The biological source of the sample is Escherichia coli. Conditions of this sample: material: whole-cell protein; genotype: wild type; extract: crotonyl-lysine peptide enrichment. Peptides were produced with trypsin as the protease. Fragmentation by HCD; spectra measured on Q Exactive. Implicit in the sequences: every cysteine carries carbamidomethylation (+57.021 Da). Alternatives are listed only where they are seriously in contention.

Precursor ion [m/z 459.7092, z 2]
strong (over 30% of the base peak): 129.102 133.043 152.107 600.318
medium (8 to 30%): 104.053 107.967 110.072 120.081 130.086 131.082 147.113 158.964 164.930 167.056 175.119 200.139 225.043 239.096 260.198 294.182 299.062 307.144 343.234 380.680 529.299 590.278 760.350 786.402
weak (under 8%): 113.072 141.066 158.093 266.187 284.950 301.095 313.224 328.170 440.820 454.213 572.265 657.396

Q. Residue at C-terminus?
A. Residue: lysine (K).

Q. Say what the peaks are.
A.
147.113: y(1)
307.144: y(2)
600.318: y(4)
760.350: y(5)
380.680: y(5)^2
129.102: y(1)-18
130.086: y(1)-17
141.066: b(2)-18
301.095: b(3)-18
131.082: a(2)
133.043: imm. C(cam)

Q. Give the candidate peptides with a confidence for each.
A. GTCPK[+68.0262]CK
Estimated confidence: 90%
Runners-up: nothing close

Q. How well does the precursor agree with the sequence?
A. That is an error of -6.6 ppm, since the calculated m/z is 459.7122.

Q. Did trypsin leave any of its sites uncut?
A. No.

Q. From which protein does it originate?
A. Methionine--tRNA ligase (metG, Q8X7E7), residues 144 to 150.